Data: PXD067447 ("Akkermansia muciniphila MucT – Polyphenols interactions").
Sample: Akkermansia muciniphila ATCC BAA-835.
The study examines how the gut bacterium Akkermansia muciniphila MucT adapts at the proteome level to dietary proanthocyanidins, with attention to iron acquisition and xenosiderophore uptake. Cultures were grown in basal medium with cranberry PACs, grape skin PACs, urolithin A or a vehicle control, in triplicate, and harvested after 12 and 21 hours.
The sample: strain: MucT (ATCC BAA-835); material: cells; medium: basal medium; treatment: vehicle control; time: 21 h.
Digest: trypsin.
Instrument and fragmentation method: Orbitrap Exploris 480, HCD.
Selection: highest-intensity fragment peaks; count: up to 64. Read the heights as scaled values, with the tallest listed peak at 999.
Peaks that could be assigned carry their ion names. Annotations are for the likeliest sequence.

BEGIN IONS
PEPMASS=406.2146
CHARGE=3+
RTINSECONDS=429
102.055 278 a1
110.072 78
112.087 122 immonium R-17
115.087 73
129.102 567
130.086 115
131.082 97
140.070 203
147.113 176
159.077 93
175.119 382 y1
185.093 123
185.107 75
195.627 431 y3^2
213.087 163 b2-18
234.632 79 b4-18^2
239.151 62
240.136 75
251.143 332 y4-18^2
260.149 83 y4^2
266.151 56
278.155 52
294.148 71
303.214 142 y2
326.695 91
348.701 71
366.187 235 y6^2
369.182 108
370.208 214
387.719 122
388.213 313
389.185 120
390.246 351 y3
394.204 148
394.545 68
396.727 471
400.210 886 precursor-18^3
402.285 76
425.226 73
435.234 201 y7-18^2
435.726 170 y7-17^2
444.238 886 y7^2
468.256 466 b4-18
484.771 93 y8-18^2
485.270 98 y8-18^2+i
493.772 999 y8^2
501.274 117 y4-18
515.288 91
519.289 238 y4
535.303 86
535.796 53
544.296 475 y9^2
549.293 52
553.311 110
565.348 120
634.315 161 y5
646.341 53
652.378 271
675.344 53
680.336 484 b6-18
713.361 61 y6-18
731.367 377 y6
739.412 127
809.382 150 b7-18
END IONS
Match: ETVRPDESKR (very strong)
PTMs: none
Mass error: +1.0 ppm
Intensity explained: 64%
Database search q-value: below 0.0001
Protein's organism: Akkermansia muciniphila
Order taken from the database: none